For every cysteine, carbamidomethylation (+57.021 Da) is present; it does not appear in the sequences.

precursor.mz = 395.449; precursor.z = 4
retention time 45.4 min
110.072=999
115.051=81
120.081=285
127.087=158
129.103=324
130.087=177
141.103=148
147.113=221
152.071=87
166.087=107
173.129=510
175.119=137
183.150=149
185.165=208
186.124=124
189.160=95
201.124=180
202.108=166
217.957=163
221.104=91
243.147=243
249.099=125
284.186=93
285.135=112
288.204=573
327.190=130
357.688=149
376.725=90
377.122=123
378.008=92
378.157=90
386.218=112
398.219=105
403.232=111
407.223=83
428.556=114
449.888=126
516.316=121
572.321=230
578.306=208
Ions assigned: 175.119: y_1, 288.204: y_2, 403.232: y_3, 516.316: y_4, 327.190: y_5++, 376.725: y_6++, 186.124: a_2, 110.072: imm H
Possible peptides:
  NVEHM(+15.99)AEVHIDIR: 99%
Modified residues: oxidation on M5; Calculated monoisotopic mass: 1577.7620 Da; Share of listed intensity explained: 31%; Protein's organism: Homo sapiens; Measured neutral mass: 1577.767 Da; Residues whose order the peaks leave open: N1-E7

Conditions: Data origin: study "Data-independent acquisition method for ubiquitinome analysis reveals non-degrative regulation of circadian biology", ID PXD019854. Sample from Homo sapiens. Sample details: strain: U2OS; material: cells; treatment: MG132 (proteasome inhibitor); dose: 10 µM; time: 4 h; medium: DMEM with 10% fetal bovine serum; extract: diGly (K-ε-GG) antibody enrichment; fraction: pool P1. Digestion protease: trypsin. Note that the data were acquired on Q Exactive with HCD fragmentation.